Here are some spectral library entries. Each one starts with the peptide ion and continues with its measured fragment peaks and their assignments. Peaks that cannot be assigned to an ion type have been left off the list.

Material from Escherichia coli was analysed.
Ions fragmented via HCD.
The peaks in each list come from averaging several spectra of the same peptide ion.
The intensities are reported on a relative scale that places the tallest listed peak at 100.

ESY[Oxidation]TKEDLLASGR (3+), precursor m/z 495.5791
    moz:136.076 intensity:19 assignment:imm(Y)
    moz:158.092 intensity:10 assignment:y1-17
    moz:175.119 intensity:40 assignment:y1
    moz:189.087 intensity:13 assignment:a2
    moz:199.071 intensity:9 assignment:b2-18
    moz:217.081 intensity:12 assignment:b2
    moz:232.140 intensity:10 assignment:y2
    moz:319.172 intensity:37 assignment:y3
    moz:373.174 intensity:8 assignment:int(KED)
    moz:390.208 intensity:100 assignment:y4
    moz:486.257 intensity:13 assignment:int(KEDL)
    moz:503.294 intensity:34 assignment:y5
    moz:616.376 intensity:8 assignment:y6
    moz:731.407 intensity:9 assignment:y7
    moz:851.340 intensity:21 assignment:b7-18
    moz:860.443 intensity:12 assignment:y8
Estimated probability: 0.99

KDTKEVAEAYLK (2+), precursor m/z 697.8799
    moz:129.102 intensity:100 assignment:y1-18
    moz:130.087 intensity:22 assignment:y1-17
    moz:136.076 intensity:65 assignment:imm(Y)
    moz:147.113 intensity:59 assignment:y1
    moz:260.197 intensity:24 assignment:y2
    moz:423.260 intensity:10 assignment:y3
    moz:494.297 intensity:7 assignment:y4
    moz:689.370 intensity:8 assignment:prec-17^2
    moz:1135.568 intensity:8 assignment:b10
Estimated probability: 0.99

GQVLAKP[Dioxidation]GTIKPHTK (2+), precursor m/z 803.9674
    moz:129.102 intensity:57 assignment:y1-18
    moz:169.061 intensity:15 assignment:b2-17
    moz:186.087 intensity:100 assignment:b2
    moz:200.139 intensity:19 assignment:int(AK)
    moz:207.125 intensity:6 assignment:int(PH-28)
    moz:213.160 intensity:8 assignment:int(VL)
    moz:235.119 intensity:21 assignment:int(PH)
    moz:248.160 intensity:9 assignment:y2
    moz:284.197 intensity:5 assignment:int(VLA)
    moz:285.155 intensity:96 assignment:b3
    moz:313.223 intensity:8 assignment:int(LAK)
    moz:341.219 intensity:5 assignment:int(QVL)
    moz:370.248 intensity:7 assignment:a4
    moz:385.219 intensity:9 assignment:y3
    moz:398.240 intensity:29 assignment:b4
    moz:441.283 intensity:16 assignment:a5
    moz:452.250 intensity:11 assignment:b5-17
    moz:464.261 intensity:10 assignment:y4-18
    moz:469.277 intensity:39 assignment:b5
    moz:482.272 intensity:51 assignment:y4
    moz:597.373 intensity:5 assignment:b6
    moz:610.367 intensity:9 assignment:y5
    moz:794.967 intensity:10 assignment:prec-18^2
    moz:881.521 intensity:5 assignment:y8
    moz:992.552 intensity:10 assignment:y9-18
    moz:1010.563 intensity:13 assignment:y9
Estimated probability: 0.99

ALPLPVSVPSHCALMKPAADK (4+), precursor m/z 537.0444
    moz:157.134 intensity:65 assignment:a2
    moz:185.129 intensity:28 assignment:b2
    moz:244.131 intensity:8 assignment:y2-18
    moz:262.140 intensity:10 assignment:y2
    moz:333.177 intensity:11 assignment:y3
    moz:355.161 intensity:11 assignment:int(PAAD)
    moz:456.896 intensity:8 assignment:y13^3
    moz:496.196 intensity:9 assignment:int(PSHCA)
    moz:501.263 intensity:61 assignment:y5
    moz:584.303 intensity:16 assignment:y17^3
    moz:592.800 intensity:25 assignment:y11^2
    moz:609.281 intensity:15 assignment:int(PSHCAL)
    moz:629.355 intensity:20 assignment:y6
    moz:636.320 intensity:10 assignment:y12^2
    moz:675.837 intensity:12 assignment:y13-18^2
    moz:684.842 intensity:100 assignment:y13^2
    moz:734.378 intensity:7 assignment:y14^2
    moz:760.398 intensity:21 assignment:y7
    moz:777.893 intensity:29 assignment:y15^2
    moz:778.397 intensity:32 assignment:y15^2 isotope
    moz:827.425 intensity:15 assignment:y16^2
    moz:873.486 intensity:8 assignment:y8
    moz:875.956 intensity:12 assignment:y17^2
    moz:876.459 intensity:15 assignment:y17^2 isotope
    moz:944.525 intensity:11 assignment:y9
    moz:1047.537 intensity:16 assignment:y10
    moz:1368.674 intensity:22 assignment:y13
Estimated probability: 0.99